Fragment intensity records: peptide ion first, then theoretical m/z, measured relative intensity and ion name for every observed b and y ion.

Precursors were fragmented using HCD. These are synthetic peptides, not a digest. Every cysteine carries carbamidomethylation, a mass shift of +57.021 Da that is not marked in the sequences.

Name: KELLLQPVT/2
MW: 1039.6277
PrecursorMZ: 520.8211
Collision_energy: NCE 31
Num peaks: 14
120.066 15 y1
219.134 5 y2
258.145 4 b2
299.202 5 b5²⁺
316.187 32 y3
363.231 16 b6²⁺
371.229 8 b3
411.758 5 b7²⁺
444.245 3 y4
484.313 25 b4
597.397 35 b5
725.456 100 b6
822.508 2 b7
921.577 7 b8

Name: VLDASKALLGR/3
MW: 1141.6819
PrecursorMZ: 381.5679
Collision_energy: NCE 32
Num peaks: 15
175.119 12 y1
213.160 5 b2
232.140 12 y2
329.224 9 y6²⁺
345.224 23 y3
372.740 10 y7²⁺
408.259 12 y8²⁺
458.309 38 y4
465.772 22 y9²⁺
522.314 8 y10²⁺
529.346 100 y5
657.441 25 y6
744.473 27 y7
815.510 10 y8
930.537 6 y9

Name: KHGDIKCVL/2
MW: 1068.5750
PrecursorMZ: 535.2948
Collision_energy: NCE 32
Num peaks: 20
132.102 6 y1
231.170 21 y2
266.161 29 b2
276.150 2 b5²⁺
323.183 3 b3
340.198 7 b6²⁺
391.201 15 y3
420.213 48 b7²⁺
438.210 18 b4
469.747 55 b8²⁺
471.247 100 y8²⁺
519.296 17 y4
551.294 48 b5
632.380 11 y5
679.389 35 b6
747.407 4 y6
804.428 34 y7
839.419 11 b7
938.488 3 b8
941.487 30 y8

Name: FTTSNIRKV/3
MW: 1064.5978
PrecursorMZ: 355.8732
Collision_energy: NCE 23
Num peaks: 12
118.086 1 y1
246.181 2 y2
249.123 10 b2
315.208 5 y5²⁺
358.724 24 y6²⁺
402.282 7 y3
409.248 97 y7²⁺
459.772 100 y8²⁺
515.366 6 y4
629.409 15 y5
716.441 29 y6
817.489 2 y7

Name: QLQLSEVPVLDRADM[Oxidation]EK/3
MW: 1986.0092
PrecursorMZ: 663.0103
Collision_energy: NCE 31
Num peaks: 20
147.113 30 y1
212.099 2 y3²⁺
242.150 31 b2
370.208 15 b3
383.182 4 y6²⁺
423.191 15 y3
546.771 4 y9²⁺
595.298 100 y10²⁺
644.832 27 y11²⁺
709.353 17 y12²⁺
752.869 57 y13²⁺
765.356 5 y6
809.411 32 y14²⁺
873.441 11 y15²⁺
929.983 3 y16²⁺
993.467 8 y8
1092.535 3 y9
1189.588 51 y10
1288.657 5 y11
1504.731 3 y13

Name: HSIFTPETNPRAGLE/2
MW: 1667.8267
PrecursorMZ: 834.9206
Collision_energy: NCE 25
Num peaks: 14
225.098 62 b2
338.182 31 b3
485.251 23 b4
542.275 8 y10²⁺
586.298 35 b5
642.357 12 y6
756.400 4 y7
761.394 8 b14²⁺
857.448 8 y8
1083.543 100 y10
1184.591 35 y11
1331.659 35 y12
1444.743 23 y13
1531.775 12 y14

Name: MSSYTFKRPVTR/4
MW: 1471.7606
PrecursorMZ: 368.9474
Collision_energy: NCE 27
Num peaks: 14
175.119 7 y1
219.080 2 b2
276.167 1 y2
314.698 4 y5²⁺
335.538 4 y8³⁺
378.746 13 y6²⁺
389.893 14 y9³⁺
418.903 15 y10³⁺
447.914 29 y11³⁺
452.280 32 y7²⁺
472.288 9 y4
502.804 100 y8²⁺
584.335 79 y9²⁺
627.851 32 y10²⁺

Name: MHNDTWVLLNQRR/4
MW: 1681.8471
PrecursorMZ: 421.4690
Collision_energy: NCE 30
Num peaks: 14
175.119 13 y1
269.107 19 b2
287.164 3 y4²⁺
300.116 1 b5²⁺
343.706 22 y5²⁺
383.150 5 b3
400.248 85 y6²⁺
449.783 100 y7²⁺
498.177 10 b4
542.822 26 y8²⁺
573.322 3 y4
599.224 14 b5
686.406 4 y5
785.304 6 b6

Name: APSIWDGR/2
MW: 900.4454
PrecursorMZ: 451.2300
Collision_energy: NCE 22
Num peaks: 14
169.097 17 b2
232.140 11 y2
256.129 11 b3
267.127 1 y4²⁺
347.167 11 y3
367.185 4 y6²⁺
369.213 9 b4
415.711 100 y7²⁺
533.247 59 y4
555.293 2 b5
646.331 16 y5
670.320 5 b6
733.363 60 y6
830.416 5 y7

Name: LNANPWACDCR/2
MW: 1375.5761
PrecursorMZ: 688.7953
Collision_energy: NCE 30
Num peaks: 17
175.119 3 y1
228.134 30 b2
299.171 14 b3
335.150 19 y2
413.214 8 b4
434.165 2 y6²⁺
450.177 3 y3
482.692 30 y7²⁺
510.267 2 b5
539.713 4 y8²⁺
610.207 13 y4
681.244 26 y5
867.324 15 y6
964.376 100 y7
1078.419 16 y8
1149.456 17 y9
1263.499 2 y10

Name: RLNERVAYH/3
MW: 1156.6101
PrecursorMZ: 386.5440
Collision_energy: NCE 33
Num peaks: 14
156.077 100 y1
270.192 3 b2
319.140 6 y2
323.177 3 y5²⁺
335.193 18 b5²⁺
384.235 10 b3
384.727 5 b6²⁺
390.177 4 y3
420.246 20 b7²⁺
489.246 4 y4
501.262 3 y8²⁺
501.778 16 b8²⁺
513.278 8 b4
839.485 3 b7

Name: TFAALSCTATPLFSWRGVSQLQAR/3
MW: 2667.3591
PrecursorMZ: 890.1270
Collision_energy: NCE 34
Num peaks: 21
175.119 25 y1
249.123 80 b2
320.160 100 b3
391.198 34 b4
504.282 9 b5
600.833 5 y10²⁺
644.349 7 y11²⁺
702.389 5 y6
717.884 9 y12²⁺
822.952 32 y14²⁺
858.479 18 y8
873.476 23 y15²⁺
908.995 25 y16²⁺
959.518 27 y17²⁺
1039.534 48 y18²⁺
1083.050 95 y19²⁺
1139.592 39 y20²⁺
1175.110 25 y21²⁺
1200.660 5 y10
1210.629 11 y22²⁺
1212.112 14 b22²⁺

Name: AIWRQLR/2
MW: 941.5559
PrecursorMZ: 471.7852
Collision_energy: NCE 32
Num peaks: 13
175.119 100 y1
185.128 37 b2
286.685 4 y4²⁺
288.203 12 y2
328.187 2 b5²⁺
371.208 35 b3
379.725 20 y5²⁺
416.262 29 y3
436.267 8 y6²⁺
527.309 18 b4
655.367 27 b5
758.442 8 y5
768.452 29 b6